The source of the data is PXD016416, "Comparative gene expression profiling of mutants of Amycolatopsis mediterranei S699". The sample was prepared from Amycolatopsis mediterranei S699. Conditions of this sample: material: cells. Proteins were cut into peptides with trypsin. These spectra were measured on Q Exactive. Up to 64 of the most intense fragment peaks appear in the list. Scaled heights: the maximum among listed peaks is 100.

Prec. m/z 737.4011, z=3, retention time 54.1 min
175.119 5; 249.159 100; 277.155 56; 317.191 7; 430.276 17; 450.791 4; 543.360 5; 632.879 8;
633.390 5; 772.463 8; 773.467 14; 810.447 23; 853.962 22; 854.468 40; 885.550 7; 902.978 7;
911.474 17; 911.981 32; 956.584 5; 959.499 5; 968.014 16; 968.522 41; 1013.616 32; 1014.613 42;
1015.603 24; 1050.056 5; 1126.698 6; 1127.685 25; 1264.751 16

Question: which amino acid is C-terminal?
Arginine (R)

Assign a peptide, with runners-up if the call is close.
LYIDSPEEHLGAITQLLAAR (confidence 0.99)

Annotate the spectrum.
y1	175.119
a2	249.159
b2	277.155
y3	317.191
y4	430.276
y5	543.360
y7	772.463
y8	885.550
y9	956.584
y10	1013.616
y11	1126.698